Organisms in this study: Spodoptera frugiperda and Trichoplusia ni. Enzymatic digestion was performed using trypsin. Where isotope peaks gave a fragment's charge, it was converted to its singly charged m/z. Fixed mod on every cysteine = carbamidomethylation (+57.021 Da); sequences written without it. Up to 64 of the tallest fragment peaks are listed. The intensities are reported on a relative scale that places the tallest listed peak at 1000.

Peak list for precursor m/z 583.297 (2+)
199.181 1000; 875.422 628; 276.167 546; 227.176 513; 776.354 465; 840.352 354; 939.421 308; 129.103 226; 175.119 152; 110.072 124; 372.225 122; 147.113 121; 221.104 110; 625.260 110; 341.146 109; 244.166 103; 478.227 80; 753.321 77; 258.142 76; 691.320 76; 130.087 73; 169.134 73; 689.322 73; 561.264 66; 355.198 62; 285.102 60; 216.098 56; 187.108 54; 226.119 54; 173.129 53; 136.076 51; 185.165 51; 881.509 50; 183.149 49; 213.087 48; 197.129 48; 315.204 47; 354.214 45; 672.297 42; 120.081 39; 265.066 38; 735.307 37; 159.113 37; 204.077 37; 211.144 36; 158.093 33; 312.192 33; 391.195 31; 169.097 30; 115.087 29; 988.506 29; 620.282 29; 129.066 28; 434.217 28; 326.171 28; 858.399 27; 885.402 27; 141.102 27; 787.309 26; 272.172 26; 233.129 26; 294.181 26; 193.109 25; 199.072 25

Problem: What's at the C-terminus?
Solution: Arginine [R].

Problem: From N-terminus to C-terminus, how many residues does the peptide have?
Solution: Residue count: 10.

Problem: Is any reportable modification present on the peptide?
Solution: Yes, it bears oxidation on M6.

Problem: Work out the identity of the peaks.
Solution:
m/z 175.119: y1 +R
m/z 276.167: y2 +T
m/z 391.195: y3 +D
m/z 478.227: y4 +S
m/z 625.260: y5 +M(+15.99)
m/z 753.321: y6 +Q
m/z 840.352: y7 +S
m/z 939.421: y8 +V
m/z 227.176: b2 +LI
m/z 158.093: y1-17
m/z 561.264: y5-64
m/z 689.322: y6-64
m/z 735.307: y6-18
m/z 776.354: y7-64
m/z 875.422: y8-64
m/z 988.506: y9-64
m/z 199.181: a2
m/z 159.113: int VS-28
m/z 169.097: int VS-18
m/z 187.108: int VS
m/z 216.098: int SQ

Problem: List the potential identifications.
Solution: LIVSQM(+15.99)SDTR
Posterior probability: 99%
Lower-ranked matches: none